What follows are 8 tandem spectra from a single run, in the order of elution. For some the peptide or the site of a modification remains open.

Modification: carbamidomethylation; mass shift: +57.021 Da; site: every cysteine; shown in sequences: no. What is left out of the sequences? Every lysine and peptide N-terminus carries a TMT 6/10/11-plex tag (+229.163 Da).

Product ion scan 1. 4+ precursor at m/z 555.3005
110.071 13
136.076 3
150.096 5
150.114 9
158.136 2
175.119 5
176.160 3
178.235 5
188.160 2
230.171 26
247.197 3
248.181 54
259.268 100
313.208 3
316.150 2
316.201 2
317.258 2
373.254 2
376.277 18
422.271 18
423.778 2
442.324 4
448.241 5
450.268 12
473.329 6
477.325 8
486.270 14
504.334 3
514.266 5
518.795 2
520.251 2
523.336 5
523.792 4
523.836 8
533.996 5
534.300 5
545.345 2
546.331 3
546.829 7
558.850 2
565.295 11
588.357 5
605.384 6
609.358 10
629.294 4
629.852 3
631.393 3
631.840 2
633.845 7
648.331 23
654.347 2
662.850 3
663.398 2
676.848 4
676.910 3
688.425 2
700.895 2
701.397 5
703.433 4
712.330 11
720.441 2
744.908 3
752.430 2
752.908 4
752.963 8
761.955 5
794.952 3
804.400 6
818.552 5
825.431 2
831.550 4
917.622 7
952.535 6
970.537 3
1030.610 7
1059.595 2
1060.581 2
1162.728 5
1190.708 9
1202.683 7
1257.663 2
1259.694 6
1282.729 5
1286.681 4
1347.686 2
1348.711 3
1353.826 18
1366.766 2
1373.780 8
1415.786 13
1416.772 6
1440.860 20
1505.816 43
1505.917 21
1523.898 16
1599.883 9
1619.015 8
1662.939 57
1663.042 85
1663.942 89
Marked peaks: 376.277 -> y1 +K; 477.325 -> y2 +T; 605.384 -> y3 +Q; 794.952 -> y12(2+); 514.266 -> b2 +M[Oxidation]H; 629.294 -> b3 +D; 588.357 -> y3-NH3; 663.398 -> y9-H2O(2+); 450.268 -> b2-CH4SO; 565.295 -> b3-CH4SO; 712.330 -> b4-H2O; 486.270 -> a2; 110.071 -> immonium H; 230.171 -> intact tag
Candidates:
  M[Oxidation]HDTSGQRPIIMQTK isolated at M+1	50%

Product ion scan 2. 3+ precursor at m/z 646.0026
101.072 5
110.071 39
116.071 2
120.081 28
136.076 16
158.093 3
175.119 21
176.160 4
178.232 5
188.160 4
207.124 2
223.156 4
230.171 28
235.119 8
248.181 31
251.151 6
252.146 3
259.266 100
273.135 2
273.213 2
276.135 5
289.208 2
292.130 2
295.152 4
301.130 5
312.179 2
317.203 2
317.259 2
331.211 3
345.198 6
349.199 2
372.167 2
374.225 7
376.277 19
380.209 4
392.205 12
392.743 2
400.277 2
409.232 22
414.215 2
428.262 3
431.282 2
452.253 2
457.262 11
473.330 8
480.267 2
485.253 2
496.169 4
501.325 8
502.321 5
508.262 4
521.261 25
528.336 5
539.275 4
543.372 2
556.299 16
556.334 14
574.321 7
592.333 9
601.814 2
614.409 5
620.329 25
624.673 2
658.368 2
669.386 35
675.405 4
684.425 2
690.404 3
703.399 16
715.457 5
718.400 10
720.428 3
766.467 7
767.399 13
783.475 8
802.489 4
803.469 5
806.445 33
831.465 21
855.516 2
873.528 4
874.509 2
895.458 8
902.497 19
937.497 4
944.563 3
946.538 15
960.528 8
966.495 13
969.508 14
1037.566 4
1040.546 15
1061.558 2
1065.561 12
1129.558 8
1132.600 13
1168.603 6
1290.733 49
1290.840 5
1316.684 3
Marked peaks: 175.119 -> y1 +R; 312.179 -> y2 +H; 409.232 -> y3 +P; 556.299 -> y4 +F; 669.386 -> y5 +L; 806.445 -> y6 +H; 969.508 -> y7 +Y; 485.253 -> y7(2+); 1040.546 -> y8 +A; 1168.603 -> y9 +Q; 317.203 -> b1 +S; 374.225 -> b2 +G; 521.261 -> b3 +M[Oxidation]; 620.329 -> b4 +V; 767.399 -> b5 +F; 895.458 -> b6 +Q; 966.495 -> b7 +A; 1129.558 -> b8 +Y; 158.093 -> y1-NH3; 295.152 -> y2-NH3; 392.205 -> y3-NH3; 539.275 -> y4-NH3; 457.262 -> b3-CH4SO; 556.334 -> b4-CH4SO; 703.399 -> b5-CH4SO; 902.497 -> b7-CH4SO; 1065.561 -> b8-CH4SO; 289.208 -> a1; 592.333 -> a4; 372.167 -> AYH internal; 414.215 -> YHL internal; 101.072 -> immonium Q; 110.071 -> immonium H; 120.081 -> immonium F; 136.076 -> immonium Y; 230.171 -> intact tag
Candidates:
  SGM[Oxidation]VFQAYHLFPHR isolated at M+1	99%
Mods: oxidation on M3
Chemical formula: C87[13C]4H132N23[15N]O21S
Explained intensity: 51%
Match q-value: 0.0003
Source protein: L-cystine import ATP-binding protein TcyC (tcyC, P39456)

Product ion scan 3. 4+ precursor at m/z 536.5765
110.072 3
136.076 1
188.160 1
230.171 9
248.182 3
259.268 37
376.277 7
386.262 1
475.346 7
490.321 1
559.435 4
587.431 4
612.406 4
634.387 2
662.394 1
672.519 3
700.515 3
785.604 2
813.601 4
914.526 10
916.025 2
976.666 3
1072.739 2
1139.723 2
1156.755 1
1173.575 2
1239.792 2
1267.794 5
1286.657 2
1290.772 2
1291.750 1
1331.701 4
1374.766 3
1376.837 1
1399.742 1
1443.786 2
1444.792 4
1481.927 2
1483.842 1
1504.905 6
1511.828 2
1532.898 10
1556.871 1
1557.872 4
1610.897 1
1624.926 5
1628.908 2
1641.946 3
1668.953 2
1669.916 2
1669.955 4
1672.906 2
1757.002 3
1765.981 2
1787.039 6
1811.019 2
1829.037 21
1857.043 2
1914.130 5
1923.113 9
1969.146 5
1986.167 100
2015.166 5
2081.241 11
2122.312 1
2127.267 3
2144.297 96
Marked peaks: 376.277 -> y1 +K; 475.346 -> y2 +V; 612.406 -> y3 +H; 1443.786 -> y9; 1556.871 -> y10 +I; 587.431 -> b1 +K; 700.515 -> b2 +I; 813.601 -> b3 +I; 976.666 -> b4 +Y; 1139.723 -> b5 +Y; 1267.794 -> b6 +Q; 1668.953 -> b9 +LE[Cation:Na]H; 559.435 -> a1; 672.519 -> a2; 785.604 -> a3; 1239.792 -> a6; 110.072 -> immonium H; 136.076 -> immonium Y; 230.171 -> intact tag
Candidates:
  KIIYYQLEHVK plus a sodium ion in place of a proton (+21.982 Da), site not determined	40%

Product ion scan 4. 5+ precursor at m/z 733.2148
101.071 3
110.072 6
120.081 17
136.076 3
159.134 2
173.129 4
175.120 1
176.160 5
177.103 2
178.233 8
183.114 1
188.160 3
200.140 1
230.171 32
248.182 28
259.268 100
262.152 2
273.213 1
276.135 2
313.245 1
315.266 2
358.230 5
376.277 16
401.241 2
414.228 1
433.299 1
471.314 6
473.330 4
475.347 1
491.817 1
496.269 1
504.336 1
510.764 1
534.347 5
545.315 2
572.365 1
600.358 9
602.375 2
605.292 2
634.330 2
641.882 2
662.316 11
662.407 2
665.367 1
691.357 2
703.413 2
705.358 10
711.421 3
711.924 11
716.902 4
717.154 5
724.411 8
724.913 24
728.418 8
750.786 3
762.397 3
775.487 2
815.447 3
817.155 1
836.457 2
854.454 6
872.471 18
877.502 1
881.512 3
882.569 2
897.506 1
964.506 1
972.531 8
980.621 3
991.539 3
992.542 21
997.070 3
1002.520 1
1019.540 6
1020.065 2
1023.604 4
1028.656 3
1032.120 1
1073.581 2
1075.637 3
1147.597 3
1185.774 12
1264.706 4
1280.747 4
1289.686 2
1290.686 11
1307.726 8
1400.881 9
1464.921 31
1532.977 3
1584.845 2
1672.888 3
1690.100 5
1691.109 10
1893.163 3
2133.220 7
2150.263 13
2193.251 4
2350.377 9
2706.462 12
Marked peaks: 376.277 -> y1 +K; 1185.774 -> y6; 1690.100 -> y8 +FK; 358.230 -> b1 +Q; 471.314 -> b2 +L; 600.358 -> b3 +E; 728.418 -> b4 +Q; 815.447 -> b5 +S; 872.471 -> b6 +G; 1019.540 -> b7 +F; 1147.597 -> b8 +Q; 854.454 -> b6-H2O; 1002.520 -> b7-NH3; 572.365 -> a3; 991.539 -> a7; 101.071 -> immonium Q; 120.081 -> immonium F; 230.171 -> intact tag; 992.542 -> a7 13C; 1691.109 -> y8 13C
Candidates:
  QLEQSGFQVTVSSM[Oxidation]SDFKPNQLKK isolated at M+3	99%
Mods: oxidation on M14
Chemical formula: C151[13C]16H272N36[15N]4O48S
Explained intensity: 29%
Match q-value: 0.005
Source protein: Sulfite reductase [NADPH] flavoprotein alpha-component (cysJ, O32214)

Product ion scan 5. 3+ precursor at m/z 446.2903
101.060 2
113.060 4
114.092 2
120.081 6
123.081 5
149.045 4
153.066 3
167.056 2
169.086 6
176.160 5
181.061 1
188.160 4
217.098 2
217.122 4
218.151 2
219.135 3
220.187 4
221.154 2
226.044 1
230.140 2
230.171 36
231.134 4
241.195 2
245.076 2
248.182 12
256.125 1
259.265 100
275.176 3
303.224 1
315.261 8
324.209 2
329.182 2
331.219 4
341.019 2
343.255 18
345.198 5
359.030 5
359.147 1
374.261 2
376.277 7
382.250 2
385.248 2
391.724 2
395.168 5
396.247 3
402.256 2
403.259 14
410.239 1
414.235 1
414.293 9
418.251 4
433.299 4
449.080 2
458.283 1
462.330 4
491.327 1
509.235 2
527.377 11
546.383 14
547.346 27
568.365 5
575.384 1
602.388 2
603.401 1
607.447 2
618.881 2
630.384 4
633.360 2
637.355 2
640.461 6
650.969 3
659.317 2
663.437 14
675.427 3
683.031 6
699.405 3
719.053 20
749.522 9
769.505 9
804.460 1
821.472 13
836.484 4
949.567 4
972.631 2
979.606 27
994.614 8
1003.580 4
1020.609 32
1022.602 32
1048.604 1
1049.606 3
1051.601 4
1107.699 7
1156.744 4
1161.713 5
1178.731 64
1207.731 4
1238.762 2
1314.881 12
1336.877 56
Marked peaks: 376.277 -> y1 +K; 433.299 -> y2 +G; 546.383 -> y3 +L; 994.614 -> y7; 343.255 -> b1 +L; 414.293 -> b2 +A; 527.377 -> b3 +L; 640.461 -> b4 +I; 315.261 -> a1; 230.171 -> intact tag
Candidates:
  LALIELGK, carrying a sodium ion in place of a proton (+21.982 Da) at an undetermined site	40%

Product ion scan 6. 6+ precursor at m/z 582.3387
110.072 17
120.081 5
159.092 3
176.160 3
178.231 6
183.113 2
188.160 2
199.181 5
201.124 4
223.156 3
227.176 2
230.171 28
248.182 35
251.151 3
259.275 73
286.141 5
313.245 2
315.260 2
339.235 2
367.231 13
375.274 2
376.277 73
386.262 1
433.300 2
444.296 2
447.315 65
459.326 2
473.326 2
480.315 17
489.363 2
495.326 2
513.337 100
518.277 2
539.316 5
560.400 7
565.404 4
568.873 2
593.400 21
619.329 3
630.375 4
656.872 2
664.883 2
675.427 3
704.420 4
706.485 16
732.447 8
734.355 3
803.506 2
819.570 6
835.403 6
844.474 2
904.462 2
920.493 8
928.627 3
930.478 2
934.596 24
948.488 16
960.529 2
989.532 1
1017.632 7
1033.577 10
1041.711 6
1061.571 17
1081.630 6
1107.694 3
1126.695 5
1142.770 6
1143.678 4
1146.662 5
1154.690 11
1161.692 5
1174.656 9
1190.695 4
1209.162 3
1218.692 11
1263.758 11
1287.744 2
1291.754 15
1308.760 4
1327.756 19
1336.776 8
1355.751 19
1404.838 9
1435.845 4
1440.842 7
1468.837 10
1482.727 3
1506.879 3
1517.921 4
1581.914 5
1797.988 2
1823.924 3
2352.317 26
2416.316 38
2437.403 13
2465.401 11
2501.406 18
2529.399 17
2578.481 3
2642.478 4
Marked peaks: -
Candidates: no peptide assigned

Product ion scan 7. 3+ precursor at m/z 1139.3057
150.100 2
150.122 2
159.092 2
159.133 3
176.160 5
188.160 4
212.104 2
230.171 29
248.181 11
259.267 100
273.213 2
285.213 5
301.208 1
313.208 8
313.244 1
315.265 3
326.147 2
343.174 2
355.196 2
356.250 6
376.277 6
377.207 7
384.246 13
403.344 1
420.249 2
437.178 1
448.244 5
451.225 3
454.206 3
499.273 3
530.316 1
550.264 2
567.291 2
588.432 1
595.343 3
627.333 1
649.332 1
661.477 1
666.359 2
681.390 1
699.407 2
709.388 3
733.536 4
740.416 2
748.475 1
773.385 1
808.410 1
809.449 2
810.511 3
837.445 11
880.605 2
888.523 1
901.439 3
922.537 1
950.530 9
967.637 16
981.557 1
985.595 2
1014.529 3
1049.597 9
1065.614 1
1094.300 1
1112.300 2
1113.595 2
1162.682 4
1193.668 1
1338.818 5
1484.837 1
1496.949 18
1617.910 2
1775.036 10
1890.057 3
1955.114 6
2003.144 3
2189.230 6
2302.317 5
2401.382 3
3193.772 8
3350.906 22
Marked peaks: 376.277 -> y1 +K; 733.536 -> y2 +K; 880.605 -> y3 +F; 967.637 -> y4 +S; 1496.949 -> y7 +KGD; 1775.036 -> y9 +YD; 1890.057 -> y10 +D; 2003.144 -> y11 +L; 2189.230 -> y12 +W; 2302.317 -> y13 +I; 2401.382 -> y14 +V; 377.207 -> b1 +M[Oxidation]; 448.244 -> b2 +A; 773.385 -> b5 +PNN; 901.439 -> b6 +Q; 1014.529 -> b7 +L; 1113.595 -> b8 +V; 384.246 -> b2-CH4SO; 595.343 -> b4-CH4SO; 709.388 -> b5-CH4SO; 837.445 -> b6-CH4SO; 950.530 -> b7-CH4SO; 1049.597 -> b8-CH4SO; 1162.682 -> b9-CH4SO; 420.249 -> a2; 326.147 -> PNN internal; 454.206 -> PNNQ internal; 530.316 -> DKG internal; 567.291 -> PNNQL internal; 666.359 -> PNNQLV internal; 159.092 -> immonium W; 230.171 -> intact tag
Candidates:
  M[Oxidation]APNNQLVIWLDYDKGDSFKK isolated at M+1	99%
Mods: oxidation on M1
Chemical formula: C145[13C]16H252N32[15N]4O42S
Explained intensity: 44%
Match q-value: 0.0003
Source protein: Protein translocase subunit SecDF (secDF, O32047)

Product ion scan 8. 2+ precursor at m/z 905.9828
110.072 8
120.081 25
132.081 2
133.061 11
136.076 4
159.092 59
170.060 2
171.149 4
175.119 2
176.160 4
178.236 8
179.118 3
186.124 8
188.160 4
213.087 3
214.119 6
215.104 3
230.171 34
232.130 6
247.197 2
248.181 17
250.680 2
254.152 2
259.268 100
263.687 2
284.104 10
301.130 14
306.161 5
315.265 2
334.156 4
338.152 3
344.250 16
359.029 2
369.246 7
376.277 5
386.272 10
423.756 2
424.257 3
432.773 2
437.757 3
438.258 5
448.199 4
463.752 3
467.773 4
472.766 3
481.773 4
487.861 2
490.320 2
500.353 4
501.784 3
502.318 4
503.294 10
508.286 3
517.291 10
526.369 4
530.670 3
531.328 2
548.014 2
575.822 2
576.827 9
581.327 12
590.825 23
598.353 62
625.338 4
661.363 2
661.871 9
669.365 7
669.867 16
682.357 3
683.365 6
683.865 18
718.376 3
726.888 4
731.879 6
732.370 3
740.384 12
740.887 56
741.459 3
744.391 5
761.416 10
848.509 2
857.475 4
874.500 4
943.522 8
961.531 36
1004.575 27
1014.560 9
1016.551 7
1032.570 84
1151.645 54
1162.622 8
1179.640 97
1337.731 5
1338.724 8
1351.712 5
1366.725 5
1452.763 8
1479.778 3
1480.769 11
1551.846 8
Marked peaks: 133.061 -> y1 +N; 232.130 -> y2 +V; 386.272 -> b1 +R; 598.353 -> b3 +PD; 761.416 -> b4 +Y; 874.500 -> b5 +I; 961.531 -> b6 +S; 1032.570 -> b7 +A; 1179.640 -> b8 +F; 683.365 -> b9(2+) +W; 740.384 -> b10(2+) +N; 214.119 -> y2-H2O; 215.104 -> y2-NH3; 581.327 -> b3-NH3; 744.391 -> b4-NH3; 857.475 -> b5-NH3; 943.522 -> b6-H2O; 1014.560 -> b7-H2O; 1162.622 -> b8-NH3; 1004.575 -> a7; 1151.645 -> a8; 213.087 -> PD internal; 301.130 -> WN internal; 306.161 -> FW-CO internal; 334.156 -> FW internal; 448.199 -> FWN internal; 120.081 -> immonium F; 136.076 -> immonium Y; 159.092 -> immonium W; 230.171 -> intact tag; 683.865 -> b9(2+) 13C; 740.887 -> b10(2+) 13C
Candidates:
  RPDYISAFWNVVN isolated at M+1	98%
Mods: only the fixed ones
Chemical formula: C82[13C]4H125N20[15N]O22
Explained intensity: 61%
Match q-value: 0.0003
Source protein: Superoxide dismutase [Mn] (sodA, P54375)

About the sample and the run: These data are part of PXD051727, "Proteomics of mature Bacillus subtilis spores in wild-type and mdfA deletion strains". The sample originates from Bacillus subtilis PY79. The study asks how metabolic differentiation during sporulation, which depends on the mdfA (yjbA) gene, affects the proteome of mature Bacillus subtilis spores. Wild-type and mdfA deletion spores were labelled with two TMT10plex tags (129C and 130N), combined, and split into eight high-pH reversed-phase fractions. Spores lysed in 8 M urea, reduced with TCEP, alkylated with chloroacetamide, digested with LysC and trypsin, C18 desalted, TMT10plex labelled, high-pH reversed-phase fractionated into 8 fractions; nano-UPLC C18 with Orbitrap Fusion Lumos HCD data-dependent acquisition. Recorded for this sample: strain: PY79; material: mature spores; extract: high pH reversed-phase peptide fraction; fraction: 7. Enzymatic digestion was performed using trypsin.